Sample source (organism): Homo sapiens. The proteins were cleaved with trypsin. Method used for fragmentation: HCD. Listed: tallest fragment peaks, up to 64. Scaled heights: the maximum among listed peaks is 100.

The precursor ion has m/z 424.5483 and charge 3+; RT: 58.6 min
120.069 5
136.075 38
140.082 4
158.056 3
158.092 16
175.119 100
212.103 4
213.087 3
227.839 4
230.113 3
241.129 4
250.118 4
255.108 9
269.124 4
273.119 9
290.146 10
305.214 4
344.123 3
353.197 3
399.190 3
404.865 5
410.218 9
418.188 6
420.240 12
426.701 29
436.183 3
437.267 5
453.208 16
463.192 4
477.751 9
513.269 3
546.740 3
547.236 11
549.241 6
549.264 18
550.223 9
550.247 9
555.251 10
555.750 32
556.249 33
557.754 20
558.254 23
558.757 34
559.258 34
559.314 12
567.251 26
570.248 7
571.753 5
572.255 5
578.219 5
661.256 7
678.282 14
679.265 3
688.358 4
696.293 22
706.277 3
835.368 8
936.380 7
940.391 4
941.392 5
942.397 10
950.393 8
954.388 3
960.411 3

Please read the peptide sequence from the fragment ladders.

Precursor record: m/z 424.5483 | charge 3+ | neutral mass 1270.623 Da.

y ions, from the C-terminus, starting at water plus a proton (19.018):
y1 175.119: +156.101 = R
y2 290.146: +115.027 = D
y3 453.208: +163.062 = Y
y4 567.251: +114.043 = N
y5 696.293: +129.042 = E
Last y ion to whole peptide (MH+): 575.34 = a gap that may be D + R, after taking off the terminal +304.21 (this step gives no order)

So far the sequence reads <575.34>ENYDR, with masses in place of the unread parts.

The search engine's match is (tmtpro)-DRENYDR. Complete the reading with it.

- (tmtpro)-DR: calculated 575.335, observed 575.34
Whole peptide: calculated 1270.623 Da, measured 1270.623.

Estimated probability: 99%
Fragment assignments: 175.119 y1 +R | 290.146 y2 +D | 453.208 y3 +Y | 567.251 y4 +N | 696.293 y5 +E | 426.701 y6++ +R | 420.240 b1 +(tmtpro)-D | 353.197 b3++ +RE | 410.218 b4++ +N | 549.264 b6++ +YD | 158.092 y1-NH3 | 273.119 y2-NH3 | 436.183 y3-NH3 | 549.241 y4-H2O | 550.223 y4-NH3 | 678.282 y5-H2O | 679.265 y5-NH3 | 835.368 y6-NH3 | 418.188 y6-NH3++ | 559.314 b2-NH3 | 688.358 b3-NH3 | 136.075 Y immonium | 305.214 whole tag